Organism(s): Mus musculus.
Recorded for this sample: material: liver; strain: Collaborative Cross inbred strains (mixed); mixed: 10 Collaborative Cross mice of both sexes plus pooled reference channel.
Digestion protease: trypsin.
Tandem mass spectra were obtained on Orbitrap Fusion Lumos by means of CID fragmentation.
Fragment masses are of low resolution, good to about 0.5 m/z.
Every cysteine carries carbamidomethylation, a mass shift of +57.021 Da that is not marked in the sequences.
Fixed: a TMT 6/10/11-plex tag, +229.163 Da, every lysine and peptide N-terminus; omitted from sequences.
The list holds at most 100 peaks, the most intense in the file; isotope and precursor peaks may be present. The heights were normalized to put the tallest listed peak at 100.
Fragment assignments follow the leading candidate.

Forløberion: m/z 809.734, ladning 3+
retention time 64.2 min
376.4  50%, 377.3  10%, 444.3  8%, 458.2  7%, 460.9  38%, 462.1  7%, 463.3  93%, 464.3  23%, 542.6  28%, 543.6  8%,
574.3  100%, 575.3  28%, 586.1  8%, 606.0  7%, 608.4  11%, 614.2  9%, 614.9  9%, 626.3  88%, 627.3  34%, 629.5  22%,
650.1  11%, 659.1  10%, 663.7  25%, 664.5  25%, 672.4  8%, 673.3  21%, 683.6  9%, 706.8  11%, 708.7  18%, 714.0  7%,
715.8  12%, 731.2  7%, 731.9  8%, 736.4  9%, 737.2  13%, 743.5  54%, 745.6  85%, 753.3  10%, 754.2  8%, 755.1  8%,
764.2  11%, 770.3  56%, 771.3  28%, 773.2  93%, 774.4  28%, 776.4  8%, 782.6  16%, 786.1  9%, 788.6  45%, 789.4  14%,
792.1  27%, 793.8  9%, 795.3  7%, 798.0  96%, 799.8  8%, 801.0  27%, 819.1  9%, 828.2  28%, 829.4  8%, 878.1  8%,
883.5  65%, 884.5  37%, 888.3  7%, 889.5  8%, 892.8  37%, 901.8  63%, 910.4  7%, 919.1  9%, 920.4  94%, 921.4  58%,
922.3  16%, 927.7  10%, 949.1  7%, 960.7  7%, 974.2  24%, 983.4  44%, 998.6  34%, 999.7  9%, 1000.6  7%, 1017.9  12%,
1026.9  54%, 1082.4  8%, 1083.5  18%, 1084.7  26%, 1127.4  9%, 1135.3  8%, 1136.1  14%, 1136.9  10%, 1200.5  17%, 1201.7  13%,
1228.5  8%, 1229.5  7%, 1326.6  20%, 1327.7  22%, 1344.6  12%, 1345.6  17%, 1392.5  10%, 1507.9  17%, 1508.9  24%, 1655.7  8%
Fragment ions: 376.4: y_1; 377.3: y_1 isotope; 460.9: y_5²⁺; 463.3: y_2; 464.3: y_2 isotope; 574.3: b_3; 575.3: b_3 isotope; 608.4: y_3-H2O; 614.2: y_8²⁺; 626.3: y_3; 627.3: y_3 isotope; 629.5: b_10²⁺; 715.8: y_10²⁺; 770.3: b_5; 771.3: b_5 isotope; 773.2: y_4 or y_11²⁺; 819.1: b_13-H2O²⁺; 883.5: b_6; 884.5: b_6 isotope; 901.8: b_14²⁺; 920.4: y_5; 921.4: y_5 isotope; 927.7: y_14²⁺; 983.4: b_15²⁺; 998.6: b_7; 999.7: b_7 isotope; 1026.9: b_16²⁺; 1083.5: y_6; 1200.5: b_9; 1201.7: b_9 isotope; 1326.6: b_11-H2O; 1344.6: b_11
Candidate: NTEPVLDSDGSYFM[Oxidation]YSK - 0.99
Mods: oxidation on M14 | Molecular formula: C102[13C]8H165N21[15N]2O36S | Calculated mass: 2426.1717 Da | Backbone bonds with an ion: 11 of 16 | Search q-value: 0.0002 | Residues whose order the peaks leave open: N1-E3, P4-V5, S8-D9, F13-M14